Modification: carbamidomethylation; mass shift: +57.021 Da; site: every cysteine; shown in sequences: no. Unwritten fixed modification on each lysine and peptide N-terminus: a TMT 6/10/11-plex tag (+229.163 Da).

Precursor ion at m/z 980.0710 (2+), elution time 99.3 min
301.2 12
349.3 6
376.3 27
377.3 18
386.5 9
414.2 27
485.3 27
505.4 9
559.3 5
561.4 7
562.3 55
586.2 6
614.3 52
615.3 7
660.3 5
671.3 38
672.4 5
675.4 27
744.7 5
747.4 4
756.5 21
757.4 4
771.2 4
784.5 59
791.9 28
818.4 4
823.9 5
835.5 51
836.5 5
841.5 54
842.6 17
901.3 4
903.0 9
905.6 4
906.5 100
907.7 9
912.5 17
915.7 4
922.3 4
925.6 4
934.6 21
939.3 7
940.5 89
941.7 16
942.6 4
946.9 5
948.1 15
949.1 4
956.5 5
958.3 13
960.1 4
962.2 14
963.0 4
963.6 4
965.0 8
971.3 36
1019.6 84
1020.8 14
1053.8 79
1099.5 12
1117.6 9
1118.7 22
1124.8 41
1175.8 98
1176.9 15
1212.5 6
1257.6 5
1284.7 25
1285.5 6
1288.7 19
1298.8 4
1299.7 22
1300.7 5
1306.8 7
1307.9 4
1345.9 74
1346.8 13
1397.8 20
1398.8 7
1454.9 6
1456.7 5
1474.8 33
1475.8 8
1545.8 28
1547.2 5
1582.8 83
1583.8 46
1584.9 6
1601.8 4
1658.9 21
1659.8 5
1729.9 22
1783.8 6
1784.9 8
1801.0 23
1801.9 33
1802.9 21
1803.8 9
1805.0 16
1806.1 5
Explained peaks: 906.5 y6; 1175.8 y9; 940.5 b8; 1019.6 y7; 1053.8 b9; 1345.9 y11; 784.5 b6; 562.3 y3; 841.5 b7; 614.3 b4; 835.5 y5; 1124.8 b10; 671.3 b5; 971.3 p-H2O^2+; 1474.8 y12; 1545.8 y13; 376.3 y1; 675.4 y4; 485.3 b3; 414.2 b2; 1284.7 b11; 1118.7 y8; 756.5 a6; 1658.9 y14; 1397.8 b12; 1288.7 y10; 842.6 b7 13C; 941.7 b8 13C; 1176.9 y9 13C; 1346.8 y11 13C; 301.2 b1; 505.4 y2; 1475.8 y12 13C; 1398.8 b12 13C; 615.3 b4 13C; 1454.9 b13; 1285.5 b11 13C; 672.4 b5 13C; 1659.8 y14 13C; 1456.7 y12-H2O; 836.5 y5 13C; 818.4 y5-NH3
Interpretation: ALAEGLGVIACIGEK
How sure: 0.99
Other contenders: nothing close
Formula: C81[13C]8H153N19[15N]2O25S; Calculated monoisotopic mass: 1958.1276 Da; Precursor error: -0.1 ppm; Backbone bonds with an ion: 14 of 14; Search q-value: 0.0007; Source protein: Triosephosphate isomerase (TPI1, P60174); Protein positions: 117-131; Protein's organism: Homo sapiens; Specificity: one end was not made by the enzyme

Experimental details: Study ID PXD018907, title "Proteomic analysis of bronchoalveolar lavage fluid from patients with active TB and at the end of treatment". Organism(s): Homo sapiens. Sample conditions: material: bronchoalveolar lavage fluid supernatant; mixed groups: active TB pretreatment and end of treatment in one TMT set; extract: albumin and IgG depleted, C18 StageTip fractionated peptides; fraction: fraction 7. Digestion was done with trypsin. Setup: Orbitrap Fusion Lumos, CID. Fragments were measured at unit resolution, so match them within 0.5 m/z.